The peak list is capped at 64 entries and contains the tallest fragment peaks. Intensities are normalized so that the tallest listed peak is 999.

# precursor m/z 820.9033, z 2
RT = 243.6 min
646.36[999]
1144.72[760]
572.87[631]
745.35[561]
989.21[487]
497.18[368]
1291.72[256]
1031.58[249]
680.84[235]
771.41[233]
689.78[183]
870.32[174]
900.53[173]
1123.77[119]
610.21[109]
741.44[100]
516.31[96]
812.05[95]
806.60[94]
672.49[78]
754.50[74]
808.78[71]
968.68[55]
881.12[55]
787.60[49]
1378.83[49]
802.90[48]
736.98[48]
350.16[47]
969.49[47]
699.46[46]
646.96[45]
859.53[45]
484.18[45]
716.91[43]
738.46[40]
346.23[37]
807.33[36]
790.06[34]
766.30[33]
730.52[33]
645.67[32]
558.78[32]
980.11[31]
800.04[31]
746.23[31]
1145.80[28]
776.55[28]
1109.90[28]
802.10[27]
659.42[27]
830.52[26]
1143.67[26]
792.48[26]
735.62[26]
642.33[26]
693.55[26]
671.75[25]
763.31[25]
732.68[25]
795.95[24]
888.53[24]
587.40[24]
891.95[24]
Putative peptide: [+229.1629]-QSNLVEMIFSED (0.99)
Error: -2.8 ppm; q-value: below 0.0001; Protein: Thioredoxin domain-containing protein 17 (Txndc17, B0K010)
Annotation:
646.36[999] "unassigned"
1144.72[760] "b8"
572.87[631] "unassigned"
745.35[561] "unassigned"
989.21[487] "unassigned"
497.18[368] "y4"
1291.72[256] "b9"
1031.58[249] "b7"
680.84[235] "unassigned"
771.41[233] "b5"
689.78[183] "unassigned"
870.32[174] "y7"
900.53[173] "b6"
1123.77[119] "unassigned"
610.21[109] "y5"
741.44[100] "y6"
516.31[96] "unassigned"
812.05[95] "precursor-H2O 2+"
806.60[94] "unassigned"
672.49[78] "b4"
754.50[74] "b5-NH3"
808.78[71] "unassigned"
968.68[55] "unassigned"
881.12[55] "unassigned"
787.60[49] "unassigned"
1378.83[49] "b10"
802.90[48] "unassigned"
736.98[48] "unassigned"
350.16[47] "y3"
969.49[47] "unassigned"
699.46[46] "unassigned"
646.96[45] "unassigned"
859.53[45] "unassigned"
484.18[45] "unassigned"
716.91[43] "unassigned"
738.46[40] "unassigned"
346.23[37] "unassigned"
807.33[36] "unassigned"
790.06[34] "unassigned"
766.30[33] "unassigned"
730.52[33] "unassigned"
645.67[32] "unassigned"
558.78[32] "unassigned"
980.11[31] "unassigned"
800.04[31] "unassigned"
746.23[31] "unassigned"
1145.80[28] "b8 iso1"
776.55[28] "unassigned"
1109.90[28] "unassigned"
802.10[27] "unassigned"
659.42[27] "unassigned"
830.52[26] "unassigned"
1143.67[26] "unassigned"
792.48[26] "unassigned"
735.62[26] "unassigned"
642.33[26] "unassigned"
693.55[26] "unassigned"
671.75[25] "unassigned"
763.31[25] "unassigned"
732.68[25] "unassigned"
795.95[24] "unassigned"
888.53[24] "unassigned"
587.40[24] "unassigned"
891.95[24] "unassigned"

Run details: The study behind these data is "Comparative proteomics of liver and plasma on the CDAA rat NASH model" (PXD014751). Material from Rattus norvegicus was analysed. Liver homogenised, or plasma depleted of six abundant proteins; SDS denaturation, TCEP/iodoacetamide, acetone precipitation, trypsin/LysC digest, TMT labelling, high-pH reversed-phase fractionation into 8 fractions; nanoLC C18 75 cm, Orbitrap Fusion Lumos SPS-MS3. The sample: strain: Han Wistar (RjHan:WI); time: 12 weeks on diet; diet: CDAA and CSAA animals mixed in one TMT plex. Proteolysis: trypsin. Tandem mass spectra were obtained on Orbitrap Fusion Lumos by means of CID fragmentation. Expect fragment mass errors of up to 0.5 m/z.